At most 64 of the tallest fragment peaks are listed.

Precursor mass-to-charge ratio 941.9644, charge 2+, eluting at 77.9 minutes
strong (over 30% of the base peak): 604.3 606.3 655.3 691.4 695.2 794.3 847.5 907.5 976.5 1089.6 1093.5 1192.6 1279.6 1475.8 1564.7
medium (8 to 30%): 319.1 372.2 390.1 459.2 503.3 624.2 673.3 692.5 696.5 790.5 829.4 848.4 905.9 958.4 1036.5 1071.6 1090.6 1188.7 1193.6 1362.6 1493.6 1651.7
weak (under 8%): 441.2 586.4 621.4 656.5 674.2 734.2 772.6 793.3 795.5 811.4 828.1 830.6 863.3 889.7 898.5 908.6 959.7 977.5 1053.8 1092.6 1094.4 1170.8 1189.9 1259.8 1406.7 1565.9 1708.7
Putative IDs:
1. [Acetyl]-MDTSFAVLEGVSTLASGR (confidence 0.99)
Mods: acetylation on the N-terminus | Theoretical neutral mass: 1881.9142 Da | Precursor mass error: +0.0 ppm | Share of listed intensity explained: 89% | Backbone bonds with an ion: 14 of 17 | From protein: Uncharacterized protein (PECAL_6P07180, A0A8J2T0N3) | Protein positions: 1-18 | Protein's organism: Pelagomonas calceolata | Measured neutral mass: 1881.914 Da | Order taken from the database: M1-T3, L14-A15
Interpreted peaks: 319.1 is y3+, 372.2 is b3-H2O+ or y4-H2O+, 390.1 is b3+, 459.2 is b4-H2O+, 503.3 is y5+, 604.3 is y6+, 606.3 is b5-H2O+, 621.4 is y13-H2O++, 624.2 is b5+, 673.3 is y7-H2O+, 674.2 is y7-H2O+ 13C, 691.4 is y7+, 692.5 is y7+ 13C, 695.2 is b6+, 790.5 is y8+, 794.3 is b7+, 795.5 is b7+ 13C, 829.4 is y9-H2O+, 830.6 is y9-H2O+ 13C, 847.5 is y9+, 848.4 is y9+ 13C, 907.5 is b8+, 908.6 is b8+ 13C, 958.4 is y10-H2O+, 976.5 is y10+, 977.5 is y10+ 13C, 1036.5 is b9+, 1071.6 is y11-H2O+, 1089.6 is y11+, 1090.6 is y11+ 13C, 1093.5 is b10+, 1094.4 is b10+ 13C, 1170.8 is y12-H2O+, 1188.7 is y12+, 1192.6 is b11+, 1193.6 is b11+ 13C, 1259.8 is y13+, 1279.6 is b12+, 1362.6 is b13-H2O+, 1406.7 is y14+, 1475.8 is b14-H2O+ or y15-H2O+, 1493.6 is b14+ or y15+, 1564.7 is b15+, 1565.9 is b15+ 13C, 1651.7 is b16+, 1708.7 is b17+

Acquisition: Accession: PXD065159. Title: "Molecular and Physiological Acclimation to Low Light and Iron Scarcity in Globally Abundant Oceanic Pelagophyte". The sample material stems from Pelagomonas calceolata. The study examines how the marine pelagophyte Pelagomonas calceolata acclimates to combined iron and light limitation. Cultures grown at high or low light and iron replete, deplete, or iron-resupplied were sampled at day and night for TMT-labelled proteomics, pooled into five TMT 10-plex sets with internal reference channels and fractionated by high-pH chromatography. Sample details: strain: CCMP1756; material: cells; medium: Aquil synthetic seawater; mixed conditions: iron replete, deplete and resupply at high and low light, day and night, plus pooled reference; fraction: 10. The protease used was trypsin. Note that the data were acquired on LTQ Orbitrap Velos with CID fragmentation. Fragments were measured at unit resolution, so match them within 0.5 m/z.